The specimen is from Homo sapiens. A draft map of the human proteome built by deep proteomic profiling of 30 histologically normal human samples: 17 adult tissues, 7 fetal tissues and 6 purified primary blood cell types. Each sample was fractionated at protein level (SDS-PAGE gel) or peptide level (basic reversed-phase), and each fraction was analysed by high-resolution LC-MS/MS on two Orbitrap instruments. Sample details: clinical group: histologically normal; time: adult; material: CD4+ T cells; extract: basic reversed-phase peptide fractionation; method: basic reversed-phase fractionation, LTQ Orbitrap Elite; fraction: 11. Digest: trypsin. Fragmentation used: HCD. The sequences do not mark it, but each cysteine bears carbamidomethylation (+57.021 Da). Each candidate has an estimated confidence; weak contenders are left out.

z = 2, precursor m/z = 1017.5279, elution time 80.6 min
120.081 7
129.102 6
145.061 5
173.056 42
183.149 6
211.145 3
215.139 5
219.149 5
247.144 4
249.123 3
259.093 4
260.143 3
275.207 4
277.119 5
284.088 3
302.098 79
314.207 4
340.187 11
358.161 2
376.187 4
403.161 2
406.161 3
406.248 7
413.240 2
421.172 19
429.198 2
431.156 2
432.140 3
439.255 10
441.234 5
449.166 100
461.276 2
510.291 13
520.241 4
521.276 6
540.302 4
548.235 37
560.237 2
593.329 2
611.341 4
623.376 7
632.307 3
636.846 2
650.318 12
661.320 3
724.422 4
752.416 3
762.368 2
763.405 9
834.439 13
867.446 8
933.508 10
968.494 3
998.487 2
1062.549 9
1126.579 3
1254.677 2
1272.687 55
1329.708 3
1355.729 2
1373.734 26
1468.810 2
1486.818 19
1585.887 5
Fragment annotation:
ion	m/z
y2	275.207
y3	406.248
y4	521.276
y5	650.318
y6	763.405
y7	834.439
y8	933.508
y9	1062.549
y11	1272.687
y11²⁺	636.846
y12	1373.734
y13	1486.818
y14	1585.887
b1	173.056
b2	302.098
b3	449.166
b4	548.235
b5	661.320
b6	762.368
y1-H2O	129.102
y5-H2O	632.307
y11-H2O	1254.677
y12-H2O	1355.729
y13-H2O	1468.810
b2-H2O	284.088
b3-H2O	431.156
a1	145.061
a3	421.172
a4	520.241
int(PI-CO)	183.149
int(PI)	211.145
int(LT)	215.139
int(FV-CO)	219.149
int(FV)	247.144
int(EF-CO)	249.123
int(MK)	260.143
int(EF)	277.119
int(VLT)	314.207
int(PIE)	340.187
int(IED)	358.161
int(EFV)	376.187
int(IEVA)	413.240
int(AIED)	429.198
int(PIEV)	439.255
int(TPIE)	441.234
int(FVLT)	461.276
int(PIEVA)	510.291
int(PIEVAI)	623.376
imm(F)	120.081
Assignment: (+43.01)-EEFVLTPIEVAIEDMKK (confident, 99%)
Formula: C91H148N20O30S
Calculated monoisotopic mass: 2033.0391 Da
Matched intensity: 92%
Backbone bonds with an ion: 14 of 16
Protein: Dedicator of cytokinesis protein 8 (DOCK8, Q8NF50)
Residues: 1938-1954
Organism: Homo sapiens
Residues the ladder does not order: P7-I8